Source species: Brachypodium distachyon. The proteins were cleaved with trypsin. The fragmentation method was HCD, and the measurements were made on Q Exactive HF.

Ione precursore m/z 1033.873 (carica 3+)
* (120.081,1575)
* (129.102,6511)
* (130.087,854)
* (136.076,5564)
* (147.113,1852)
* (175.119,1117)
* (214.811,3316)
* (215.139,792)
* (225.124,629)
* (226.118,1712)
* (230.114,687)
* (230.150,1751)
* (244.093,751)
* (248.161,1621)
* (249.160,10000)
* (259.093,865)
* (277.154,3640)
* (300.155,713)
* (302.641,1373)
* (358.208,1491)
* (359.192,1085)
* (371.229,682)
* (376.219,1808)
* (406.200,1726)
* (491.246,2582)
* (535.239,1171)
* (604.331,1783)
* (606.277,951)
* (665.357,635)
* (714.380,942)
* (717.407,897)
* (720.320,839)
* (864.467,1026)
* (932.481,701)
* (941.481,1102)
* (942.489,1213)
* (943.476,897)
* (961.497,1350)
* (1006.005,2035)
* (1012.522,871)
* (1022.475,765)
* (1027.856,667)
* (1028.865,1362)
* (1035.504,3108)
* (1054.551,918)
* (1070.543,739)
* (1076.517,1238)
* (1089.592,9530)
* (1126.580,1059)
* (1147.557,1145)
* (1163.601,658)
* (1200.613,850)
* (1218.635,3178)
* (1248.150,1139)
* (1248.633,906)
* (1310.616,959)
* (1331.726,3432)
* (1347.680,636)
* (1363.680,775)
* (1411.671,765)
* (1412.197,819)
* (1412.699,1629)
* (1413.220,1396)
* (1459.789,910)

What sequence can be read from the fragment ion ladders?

Given a precursor m/z of 1033.873 and a charge of 3+, the neutral mass equals 3098.597 Da.

y-ion ladder, read starting at the C-terminus, from H2O plus a proton (19.018):
y1 147.113: +128.095 = K
y2 248.161: +101.048 = T
y3 376.219: +128.058 = Q
y4 491.246: +115.027 = D
y5 604.331: +113.085 = L/I
y6 717.407: +113.076 = L/I
y7 864.467: +147.060 = F
y9 1089.592: +225.125 = tentatively P + Q, order unknown
y10 1218.635: +129.043 = E
y11 1331.726: +113.091 = L/I
Step from the last y ion to MH+: 1767.88 = residues not identified by this step

b series from the N-terminal end, starting value H+ (1.007):
b2 277.154: +276.147 = tentatively L/I + Y, order unknown
b3 406.200: +129.046 = E
b4 535.239: +129.039 = E
b5 606.277: +71.038 = A
b6 720.320: +114.043 = N
b8 961.497: +241.177 = tentatively K + L/I, order unknown
b9 1076.517: +115.020 = D
b10 1147.557: +71.040 = A
b11 1310.616: +163.059 = Y
b12 1411.671: +101.055 = T

b 1411.671 plus y 1331.726 differs from the neutral mass plus two protons by 357.21 = residues not identified by this step

From these steps alone: (276.147 Da)EEAN(241.177 Da)DAYT(357.21 Da)LE(225.125 Da)FLLDQTK. L stands for leucine or isoleucine, which have the same mass.

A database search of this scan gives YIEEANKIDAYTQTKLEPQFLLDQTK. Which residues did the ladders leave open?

276.147 Da is YI, whose residues add up to 276.147.
241.177 Da is KI, whose residues add up to 241.179.
357.21 Da is QTK, whose residues add up to 357.201.
225.125 Da is PQ, whose residues add up to 225.111.
Whole peptide: calculated 3098.581 Da, measured 3098.597.

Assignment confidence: 99%
Peaks accounted for: 120.081: imm. F | 129.102: y1-H2O | 130.087: y1-NH3 | 136.076: imm. Y | 147.113: y1 | 226.118: int PQ | 230.114: int TQ | 230.150: y2-H2O | 244.093: int DQ | 248.161: y2 | 249.160: a2 | 259.093: int EE | 277.154: b2 | 300.155: int IDA | 358.208: y3-H2O | 359.192: y3-NH3 | 371.229: int KLE | 376.219: y3 | 406.200: b3 | 491.246: y4 | 535.239: b4 | 604.331: y5 | 606.277: b5 | 714.380: int PQFLLD | 717.407: y6 | 720.320: b6 | 864.467: y7 | 932.481: b16-H2O++ | 941.481: b16++ | 943.476: b8-H2O | 961.497: b8 | 1006.005: b17++ | 1012.522: y17++ | 1027.856: prec-H2O+++ | 1054.551: b18++ | 1076.517: b9 | 1089.592: y9 | 1126.580: y19++ | 1147.557: b10 | 1200.613: y10-H2O | 1218.635: y10 | 1248.633: b21++ | 1310.616: b11 | 1331.726: y11 | 1347.680: y23++ | 1411.671: b12 | 1412.197: y24++ | 1412.699: y24++ isotope | 1459.789: y12